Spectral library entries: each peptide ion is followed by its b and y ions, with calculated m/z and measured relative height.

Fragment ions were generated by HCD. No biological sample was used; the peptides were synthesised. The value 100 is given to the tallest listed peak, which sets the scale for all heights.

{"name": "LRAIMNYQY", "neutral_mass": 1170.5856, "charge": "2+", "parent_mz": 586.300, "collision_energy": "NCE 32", "data": [[182.081, 31, "y1"], [270.192, 5, "b2"], [293.181, 1, "b5^2"], [310.140, 4, "y2"], [341.230, 5, "b3"], [350.202, 4, "b6^2"], [431.734, 7, "b7^2"], [454.314, 30, "b4"], [585.354, 29, "b5"], [699.397, 100, "b6"], [862.460, 29, "b7"], [990.519, 15, "b8"]]}

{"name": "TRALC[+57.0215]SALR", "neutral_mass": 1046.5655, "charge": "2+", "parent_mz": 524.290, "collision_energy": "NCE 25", "data": [[175.119, 100, "y1"], [258.156, 30, "b2"], [329.193, 7, "b3"], [345.174, 5, "b6^2"], [359.240, 7, "y3"], [380.692, 9, "b7^2"], [437.234, 7, "b8^2"], [442.277, 7, "b4"], [446.272, 13, "y4"], [473.766, 11, "y8^2"], [602.308, 11, "b5"], [606.303, 26, "y5"], [689.340, 7, "b6"], [719.387, 16, "y6"], [760.377, 39, "b7"], [790.424, 90, "y7"], [873.461, 84, "b8"]]}

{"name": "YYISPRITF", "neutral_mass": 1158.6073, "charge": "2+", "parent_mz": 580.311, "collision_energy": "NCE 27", "data": [[166.086, 3, "y1"], [267.134, 2, "y2"], [317.190, 1, "y5^2"], [327.134, 48, "b2"], [440.218, 4, "b3"], [527.250, 2, "b4"], [633.372, 26, "y5"], [720.404, 68, "y6"], [833.488, 100, "y7"], [893.488, 1, "b7"], [994.536, 2, "b8"], [996.551, 12, "y8"]]}

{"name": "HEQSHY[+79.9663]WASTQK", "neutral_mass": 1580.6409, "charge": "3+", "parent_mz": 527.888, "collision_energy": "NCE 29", "data": [[147.113, 45, "y1"], [267.109, 28, "b2"], [275.171, 6, "y2"], [310.133, 71, "b5^2"], [376.219, 6, "y3"], [431.648, 97, "b6^2"], [463.251, 24, "y4"], [482.199, 15, "b4"], [524.687, 53, "b7^2"], [534.288, 35, "y5"], [550.732, 5, "y8^2"], [560.206, 100, "b8^2"], [594.248, 14, "y9^2"], [603.722, 34, "b9^2"], [619.258, 23, "b5"], [654.246, 15, "b10^2"], [658.277, 10, "y10^2"], [718.275, 19, "b11^2"], [720.367, 54, "y6"], [722.798, 31, "y11^2"], [862.288, 15, "b6"], [963.397, 53, "y7"], [1048.367, 4, "b7"], [1119.404, 11, "b8"]]}

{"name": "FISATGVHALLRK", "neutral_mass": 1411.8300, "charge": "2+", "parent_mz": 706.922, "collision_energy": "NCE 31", "data": [[147.113, 31, "y1"], [261.160, 50, "b2"], [303.214, 12, "y2"], [348.192, 19, "b3"], [369.243, 6, "y6^2"], [416.298, 6, "y3"], [447.288, 12, "y8^2"], [497.811, 12, "y9^2"], [529.382, 12, "y4"], [533.330, 19, "y10^2"], [576.846, 94, "y11^2"], [600.419, 19, "y5"], [633.388, 31, "y12^2"], [633.870, 31, "b12^2"], [737.478, 50, "y6"], [884.462, 6, "b9"], [893.568, 44, "y8"], [994.616, 31, "y9"], [1065.653, 12, "y10"], [1152.685, 100, "y11"]]}

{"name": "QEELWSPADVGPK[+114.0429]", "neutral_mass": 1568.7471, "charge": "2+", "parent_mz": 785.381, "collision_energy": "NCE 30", "data": [[258.108, 15, "b2"], [261.156, 8, "y1"], [358.208, 84, "y2"], [387.151, 24, "b3"], [415.230, 100, "y3"], [500.235, 11, "b4"], [514.298, 16, "y4"], [629.325, 8, "y5"], [686.314, 5, "b5"], [700.362, 3, "y6"], [773.346, 6, "b6"], [797.415, 47, "y7"], [884.447, 34, "y8"], [1070.526, 12, "y9"], [1155.532, 1, "b10"], [1183.611, 3, "y10"], [1312.653, 2, "y11"]]}